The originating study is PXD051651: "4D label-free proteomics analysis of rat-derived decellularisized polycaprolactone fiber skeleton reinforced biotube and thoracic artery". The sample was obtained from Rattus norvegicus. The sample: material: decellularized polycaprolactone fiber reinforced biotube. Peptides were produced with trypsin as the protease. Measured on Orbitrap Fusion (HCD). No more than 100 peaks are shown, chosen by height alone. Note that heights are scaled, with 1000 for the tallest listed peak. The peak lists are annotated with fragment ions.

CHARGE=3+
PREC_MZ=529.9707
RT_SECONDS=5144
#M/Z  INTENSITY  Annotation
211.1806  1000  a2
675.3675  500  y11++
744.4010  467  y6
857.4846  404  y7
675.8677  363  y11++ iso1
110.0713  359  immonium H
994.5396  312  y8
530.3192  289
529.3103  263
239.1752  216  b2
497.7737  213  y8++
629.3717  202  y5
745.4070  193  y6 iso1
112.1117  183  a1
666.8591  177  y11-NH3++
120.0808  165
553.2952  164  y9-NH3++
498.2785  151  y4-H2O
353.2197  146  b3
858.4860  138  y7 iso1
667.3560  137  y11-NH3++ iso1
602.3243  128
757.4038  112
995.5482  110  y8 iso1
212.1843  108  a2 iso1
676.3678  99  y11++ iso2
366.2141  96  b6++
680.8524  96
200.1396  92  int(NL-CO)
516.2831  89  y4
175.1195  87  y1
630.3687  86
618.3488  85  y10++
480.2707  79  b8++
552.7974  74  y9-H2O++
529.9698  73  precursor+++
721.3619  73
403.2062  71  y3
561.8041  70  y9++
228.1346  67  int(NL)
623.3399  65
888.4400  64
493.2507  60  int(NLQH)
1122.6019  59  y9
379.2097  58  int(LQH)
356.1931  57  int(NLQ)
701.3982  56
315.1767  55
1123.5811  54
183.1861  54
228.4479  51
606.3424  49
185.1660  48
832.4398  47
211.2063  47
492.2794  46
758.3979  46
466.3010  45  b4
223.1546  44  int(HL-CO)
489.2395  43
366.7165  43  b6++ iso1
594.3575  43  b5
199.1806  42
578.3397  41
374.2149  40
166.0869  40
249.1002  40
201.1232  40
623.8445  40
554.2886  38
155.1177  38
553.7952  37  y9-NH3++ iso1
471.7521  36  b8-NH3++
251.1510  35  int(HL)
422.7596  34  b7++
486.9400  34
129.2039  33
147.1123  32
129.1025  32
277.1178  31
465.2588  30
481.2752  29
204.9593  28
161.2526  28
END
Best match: (+26.02)-LVNLQHLDLLNNR
Match probability: 80%
Measured neutral mass: 1586.890 Da